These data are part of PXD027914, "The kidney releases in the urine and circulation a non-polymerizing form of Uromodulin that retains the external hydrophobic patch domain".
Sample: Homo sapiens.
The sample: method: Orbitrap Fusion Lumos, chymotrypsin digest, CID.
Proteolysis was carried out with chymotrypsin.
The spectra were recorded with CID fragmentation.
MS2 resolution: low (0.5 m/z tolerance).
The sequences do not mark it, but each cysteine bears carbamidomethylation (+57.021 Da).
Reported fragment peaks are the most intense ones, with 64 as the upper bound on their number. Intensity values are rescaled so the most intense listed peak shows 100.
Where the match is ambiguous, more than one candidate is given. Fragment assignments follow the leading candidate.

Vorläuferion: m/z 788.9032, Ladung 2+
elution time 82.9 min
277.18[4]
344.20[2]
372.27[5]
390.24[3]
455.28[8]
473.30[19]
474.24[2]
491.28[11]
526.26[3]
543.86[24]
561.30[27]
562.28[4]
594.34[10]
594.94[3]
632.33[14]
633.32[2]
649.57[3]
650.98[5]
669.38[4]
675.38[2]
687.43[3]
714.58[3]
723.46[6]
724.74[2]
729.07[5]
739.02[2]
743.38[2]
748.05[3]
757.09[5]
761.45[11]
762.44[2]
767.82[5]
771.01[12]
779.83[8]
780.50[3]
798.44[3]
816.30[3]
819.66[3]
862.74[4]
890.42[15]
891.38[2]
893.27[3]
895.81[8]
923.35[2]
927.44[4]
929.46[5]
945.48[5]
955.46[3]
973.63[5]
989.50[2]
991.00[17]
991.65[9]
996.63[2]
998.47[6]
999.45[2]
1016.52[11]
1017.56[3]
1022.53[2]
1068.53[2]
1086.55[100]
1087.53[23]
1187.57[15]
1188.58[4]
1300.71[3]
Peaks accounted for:
m/z 1086.55: y10+
m/z 561.30: y5+
m/z 543.86: y10++
m/z 1087.53: y10+ isotope
m/z 473.30: b4-H2O+
m/z 1187.57: y11+
m/z 890.42: y8+
m/z 632.33: y6+
m/z 1016.52: b9+
m/z 761.45: y7+
m/z 491.28: b4+
m/z 594.34: y11++
m/z 779.83: prec-H2O++
m/z 998.47: b9-H2O+
m/z 945.48: b8+
m/z 650.98: y12++
m/z 1188.58: y11+ isotope
m/z 669.38: b6-H2O+
m/z 562.28: y5+ isotope
m/z 277.18: b2+
m/z 927.44: b8-H2O+
m/z 687.43: b6+
m/z 390.24: b3+
m/z 816.30: b7+
m/z 798.44: b7-H2O+
m/z 1017.56: b9+ isotope
m/z 1300.71: y12+
m/z 891.38: y8+ isotope
m/z 743.38: y7-H2O+
m/z 1068.53: y10-H2O+
m/z 989.50: y9+
m/z 762.44: y7+ isotope
m/z 633.32: y6+ isotope
Proposed peptide: EFLTPVEEAPKGM[+15.9949]L - 99%
PTMs: oxidation on M13; Theoretical neutral mass: 1575.7854 Da; Precursor error: +4.1 ppm; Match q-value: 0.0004; Neutral mass: 1575.792 Da; Order not shown by the fragments: E1-F2, P10-L14